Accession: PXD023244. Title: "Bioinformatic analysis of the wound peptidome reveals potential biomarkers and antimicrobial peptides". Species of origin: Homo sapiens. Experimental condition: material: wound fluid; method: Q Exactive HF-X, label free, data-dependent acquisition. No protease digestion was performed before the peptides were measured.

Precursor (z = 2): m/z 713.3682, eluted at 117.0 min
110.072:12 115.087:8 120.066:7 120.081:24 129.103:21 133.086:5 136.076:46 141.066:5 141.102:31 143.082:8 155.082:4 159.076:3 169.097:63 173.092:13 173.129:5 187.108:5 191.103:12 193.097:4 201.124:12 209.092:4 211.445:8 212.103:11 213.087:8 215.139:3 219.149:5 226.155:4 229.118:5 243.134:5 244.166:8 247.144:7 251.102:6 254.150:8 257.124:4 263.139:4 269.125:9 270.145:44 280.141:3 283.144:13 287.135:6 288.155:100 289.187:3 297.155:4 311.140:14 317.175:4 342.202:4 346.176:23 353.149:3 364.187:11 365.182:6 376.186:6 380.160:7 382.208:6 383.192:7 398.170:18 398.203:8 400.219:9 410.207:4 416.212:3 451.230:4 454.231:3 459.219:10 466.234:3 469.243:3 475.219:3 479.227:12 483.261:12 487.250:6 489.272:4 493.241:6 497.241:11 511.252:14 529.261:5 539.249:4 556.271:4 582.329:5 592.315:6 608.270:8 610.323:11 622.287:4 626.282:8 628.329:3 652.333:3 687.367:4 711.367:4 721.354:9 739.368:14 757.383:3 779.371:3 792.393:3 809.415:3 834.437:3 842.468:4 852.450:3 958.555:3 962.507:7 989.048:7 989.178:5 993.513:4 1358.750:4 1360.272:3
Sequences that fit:
  LSYFVELGTQPAT, high, 99%
PTMs: none | Chemical formula: C66H100N14O21 | Mass error: +2.2 ppm | Intensity explained: 70% | Bond coverage: 10 of 12 | Species: Homo sapiens | Stretches of unproven order: L1-S2, G8-T9
Explained peaks:
120.066  y1
120.081  F immonium
136.076  Y immonium
141.066  internal-GT-H2O
141.102  internal-PA-CO
159.076  internal-GT
169.097  internal-PA
173.092  y2-H2O
173.129  a2
191.103  y2
201.124  b2
215.139  internal-EL-CO
219.149  internal-FV-CO
229.118  internal-VE
243.134  internal-EL
247.144  internal-FV
251.102  internal-SY
269.125  internal-GTQ-H2O
270.145  y3-H2O
283.144  internal-YF-CO
287.135  internal-GTQ
288.155  y3
297.155  internal-QPA
311.140  internal-YF
342.202  internal-VEL
346.176  b3-H2O
364.187  b3
376.186  internal-FVE
380.160  internal-SYF-H2O
398.170  internal-SYF
398.203  y4-H2O
400.219  internal-LGTQ
410.207  internal-YFV
416.212  y4
483.261  a4
489.272  internal-FVEL
493.241  b4-H2O
497.241  internal-SYFV
511.252  b4
539.249  internal-YFVE
556.271  y6-H2O
582.329  a5
592.315  b5-H2O
610.323  b5
687.367  y7
711.367  a6
721.354  b6-H2O
739.368  b6
834.437  b7-H2O
852.450  b7